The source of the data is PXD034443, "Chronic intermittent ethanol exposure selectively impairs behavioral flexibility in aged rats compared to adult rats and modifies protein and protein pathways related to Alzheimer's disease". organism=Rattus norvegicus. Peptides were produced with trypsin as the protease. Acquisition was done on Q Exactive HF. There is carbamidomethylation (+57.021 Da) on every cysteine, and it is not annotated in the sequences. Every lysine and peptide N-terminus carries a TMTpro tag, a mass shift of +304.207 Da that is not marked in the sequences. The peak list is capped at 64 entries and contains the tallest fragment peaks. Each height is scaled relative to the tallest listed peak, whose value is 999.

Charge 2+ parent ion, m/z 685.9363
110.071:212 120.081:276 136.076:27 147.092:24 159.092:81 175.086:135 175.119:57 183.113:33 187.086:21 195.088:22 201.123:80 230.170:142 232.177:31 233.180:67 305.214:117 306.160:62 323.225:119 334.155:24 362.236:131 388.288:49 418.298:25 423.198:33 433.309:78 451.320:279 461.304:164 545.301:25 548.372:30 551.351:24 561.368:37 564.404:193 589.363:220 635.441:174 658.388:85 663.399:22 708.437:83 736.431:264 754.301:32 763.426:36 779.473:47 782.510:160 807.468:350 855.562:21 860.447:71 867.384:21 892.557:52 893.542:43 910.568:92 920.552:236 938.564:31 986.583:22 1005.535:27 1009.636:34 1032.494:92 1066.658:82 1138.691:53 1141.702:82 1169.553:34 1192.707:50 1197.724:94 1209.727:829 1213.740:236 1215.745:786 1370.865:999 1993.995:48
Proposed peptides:
#1 GVQFALK: 0.99
Chemical formula: C52[13C]14H109N11[15N]4O15 | Error: +0.1 ppm | Matched intensity: 50% | Bond coverage: 6 of 6 | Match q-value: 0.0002 | Protein's organism: Rattus norvegicus | Precursor neutral mass: 1369.858 Da | Order taken from the database: none
Ion assignments:
110.071 212 none
120.081 276 imm F
136.076 27 none
147.092 24 none
159.092 81 none
175.086 135 none
175.119 57 none
183.113 33 none
187.086 21 none
195.088 22 none
201.123 80 none
230.170 142 none
232.177 31 none
233.180 67 none
305.214 117 intact tag
306.160 62 none
323.225 119 none
334.155 24 none
362.236 131 b1
388.288 49 none
418.298 25 none
423.198 33 none
433.309 78 a2
451.320 279 y1
461.304 164 b2
545.301 25 none
548.372 30 none
551.351 24 none
561.368 37 a3
564.404 193 y2
589.363 220 b3
635.441 174 y3
658.388 85 none
663.399 22 none
708.437 83 a4
736.431 264 b4
754.301 32 none
763.426 36 none
779.473 47 a5
782.510 160 y4
807.468 350 b5
855.562 21 none
860.447 71 none
867.384 21 none
892.557 52 a6
893.542 43 y5-NH3
910.568 92 y5
920.552 236 b6
938.564 31 none
986.583 22 none
1005.535 27 none
1009.636 34 y6
1032.494 92 none
1066.658 82 none
1138.691 53 none
1141.702 82 none
1169.553 34 none
1192.707 50 none
1197.724 94 none
1209.727 829 none
1213.740 236 none
1215.745 786 none
1370.865 999 prec
1993.995 48 none